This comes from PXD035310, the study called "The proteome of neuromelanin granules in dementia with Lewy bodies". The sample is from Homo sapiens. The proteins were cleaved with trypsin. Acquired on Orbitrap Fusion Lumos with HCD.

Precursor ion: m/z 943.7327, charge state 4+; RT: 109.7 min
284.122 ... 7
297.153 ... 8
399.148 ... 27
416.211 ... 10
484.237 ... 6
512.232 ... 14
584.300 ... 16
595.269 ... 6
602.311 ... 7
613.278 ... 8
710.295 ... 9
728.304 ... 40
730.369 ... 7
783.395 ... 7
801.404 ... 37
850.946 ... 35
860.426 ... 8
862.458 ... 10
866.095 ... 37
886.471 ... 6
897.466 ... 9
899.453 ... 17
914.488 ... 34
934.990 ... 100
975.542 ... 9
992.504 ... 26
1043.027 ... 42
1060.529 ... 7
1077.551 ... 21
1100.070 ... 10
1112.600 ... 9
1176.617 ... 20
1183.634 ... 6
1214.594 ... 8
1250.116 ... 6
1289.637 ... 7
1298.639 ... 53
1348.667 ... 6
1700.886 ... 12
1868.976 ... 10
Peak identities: 284.122 is internal-PAD, 297.153 is b3-H2O, 399.148 is internal-PADD, 416.211 is b4, 512.232 is internal-PADDL, 584.300 is b6-H2O, 602.311 is b6, 613.278 is internal-PADDLT, 730.369 is b7, 783.395 is b8-H2O, 801.404 is b8, 850.946 is y16²⁺, 862.458 is y8, 866.095 is y25³⁺, 886.471 is y17²⁺, 897.466 is b9-NH3, 914.488 is b9, 934.990 is y18²⁺, 975.542 is y9, 992.504 is y19²⁺, 1043.027 is y20²⁺, 1060.529 is b10-NH3, 1077.551 is b10, 1112.600 is y10, 1176.617 is b11, 1183.634 is y11, 1214.594 is y23²⁺, 1250.116 is y24²⁺, 1289.637 is y25-H2O²⁺, 1298.639 is y25²⁺, 1700.886 is y16, 1868.976 is y18
Assignment: [+57.0215]-GSITSVQAIYVPADDLTDPAPATTFAHLDATTVLSR
Confidence in the match: moderate
Lower-ranked matches: none